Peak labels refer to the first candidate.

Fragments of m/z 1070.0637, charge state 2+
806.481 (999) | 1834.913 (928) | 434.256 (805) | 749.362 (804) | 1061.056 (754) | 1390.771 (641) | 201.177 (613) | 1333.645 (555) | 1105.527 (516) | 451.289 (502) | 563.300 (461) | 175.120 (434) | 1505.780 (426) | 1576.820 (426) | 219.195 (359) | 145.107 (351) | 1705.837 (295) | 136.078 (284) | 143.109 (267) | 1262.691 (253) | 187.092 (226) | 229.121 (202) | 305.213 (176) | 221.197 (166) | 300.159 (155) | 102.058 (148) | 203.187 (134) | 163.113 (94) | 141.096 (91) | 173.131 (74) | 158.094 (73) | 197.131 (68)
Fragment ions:
ion	m/z
y6	806.481
b1	434.256
b4	749.362
prec-H2O^2	1061.056
y11	1390.771
b9	1333.645
b7	1105.527
b2	563.300
y1	175.120
y12	1505.780
y13	1576.820
y14	1705.837
immonium Y	136.078
y10	1262.691
internal EV	229.121
cleaved tag	305.213
y1-NH3	158.094
Interpretation: [+304.2054]-EEADQEVLDILELYR, 0.99
Mods: an iTRAQ 8-plex tag on the N-terminus
Precursor error: +3.7 ppm
Matched intensity: 66%
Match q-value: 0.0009
From protein: proline--tRNA ligase (LLUT_LOCUS12231, A0AAV1WQV4)

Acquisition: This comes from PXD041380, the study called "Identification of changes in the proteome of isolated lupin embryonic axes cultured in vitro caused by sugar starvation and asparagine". Species in the dataset: Lupinus albus and Lupinus mutabilis. The study asks how sugar starvation and asparagine feeding change the proteome of lupin embryonic axes, with a focus on lipid breakdown, peroxisomes and autophagy. Embryonic axes of white lupin and Andean lupin were isolated from imbibed seeds and cultured for 96 h in the dark on Heller medium with or without 60 mM sucrose, each with or without 35 mM asparagine. Proteins were compared by multiplexed iTRAQ labelling in three independent experiments. Recorded for this sample: material: embryonic axes; time: 96 h in vitro culture; medium: Heller medium. Digest: trypsin. Tandem mass spectra were obtained on Q Exactive.